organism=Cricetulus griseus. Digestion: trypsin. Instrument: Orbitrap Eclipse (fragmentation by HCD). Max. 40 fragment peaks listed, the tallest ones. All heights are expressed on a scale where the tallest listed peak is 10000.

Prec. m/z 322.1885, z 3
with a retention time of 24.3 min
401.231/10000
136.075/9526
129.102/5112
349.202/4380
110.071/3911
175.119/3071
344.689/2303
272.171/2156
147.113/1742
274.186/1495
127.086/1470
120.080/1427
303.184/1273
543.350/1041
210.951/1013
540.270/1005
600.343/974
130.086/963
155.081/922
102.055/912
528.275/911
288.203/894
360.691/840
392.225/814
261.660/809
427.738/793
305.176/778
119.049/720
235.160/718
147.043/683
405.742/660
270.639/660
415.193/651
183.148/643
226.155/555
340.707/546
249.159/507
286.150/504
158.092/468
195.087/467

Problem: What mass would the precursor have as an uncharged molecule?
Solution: Applying (m/z − 1.00728) × 3 yields 963.544 Da.

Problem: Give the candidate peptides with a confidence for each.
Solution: GPLPAEKPR [very strong]

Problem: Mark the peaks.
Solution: 102.055 = E immonium, 127.086 = a(2), 155.081 = b(2), 158.092 = y(1)-NH3, 175.119 = y(1), 272.171 = y(2), 303.184 = y(8)^3+, 349.202 = y(6)^2+, 405.742 = y(7)^2+, 600.343 = y(5)